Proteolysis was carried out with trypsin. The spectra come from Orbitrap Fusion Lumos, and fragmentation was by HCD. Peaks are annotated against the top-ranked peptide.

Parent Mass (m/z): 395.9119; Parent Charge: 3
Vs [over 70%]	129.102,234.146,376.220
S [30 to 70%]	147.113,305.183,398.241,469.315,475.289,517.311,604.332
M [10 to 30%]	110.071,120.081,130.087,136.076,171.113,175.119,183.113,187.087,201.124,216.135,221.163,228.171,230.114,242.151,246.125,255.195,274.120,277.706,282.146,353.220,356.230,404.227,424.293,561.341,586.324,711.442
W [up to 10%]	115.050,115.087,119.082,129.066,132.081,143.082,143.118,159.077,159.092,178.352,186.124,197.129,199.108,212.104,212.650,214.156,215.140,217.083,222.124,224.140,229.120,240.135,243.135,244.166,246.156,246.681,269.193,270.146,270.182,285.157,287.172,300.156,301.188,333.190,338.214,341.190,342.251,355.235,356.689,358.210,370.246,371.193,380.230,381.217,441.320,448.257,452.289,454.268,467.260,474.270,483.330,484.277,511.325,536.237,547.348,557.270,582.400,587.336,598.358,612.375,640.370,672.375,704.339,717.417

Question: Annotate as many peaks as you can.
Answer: [(147.113, "y1 +K"), (234.146, "y2 +S"), (305.183, "y3 +A"), (376.220, "y4 +A"), (475.289, "y5 +V"), (604.332, "y6 +E"), (717.417, "y7 +L"), (228.171, "b2 +VK"), (356.230, "b3 +Q"), (469.315, "b4 +L"), (582.400, "b5 +L"), (711.442, "b6 +E"), (129.102, "y1-H2O"), (130.087, "y1-NH3"), (216.135, "y2-H2O"), (287.172, "y3-H2O"), (358.210, "y4-H2O"), (586.324, "y6-H2O"), (452.289, "b4-NH3"), (441.320, "a4"), (115.087, "internal AA-CO"), (143.082, "internal AA"), (143.118, "internal VA-CO"), (159.077, "internal AS"), (171.113, "internal VA"), (201.124, "internal EV-CO"), (212.104, "internal AAS-H2O"), (214.156, "internal QL-CO"), (229.120, "internal EV"), (230.114, "internal AAS"), (242.151, "internal QL"), (282.146, "internal EVA-H2O"), (300.156, "internal EVA"), (355.235, "internal QLL"), (370.246, "internal KQL"), (483.330, "internal KQLL")]

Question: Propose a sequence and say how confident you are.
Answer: VKQLLEVAASK - near certain
Further peaks fit a co-eluting peptide: LEQLFSEHGK [z=3] - b2 243.135, b3 371.193, b4 484.277, y5 557.270, y6 704.339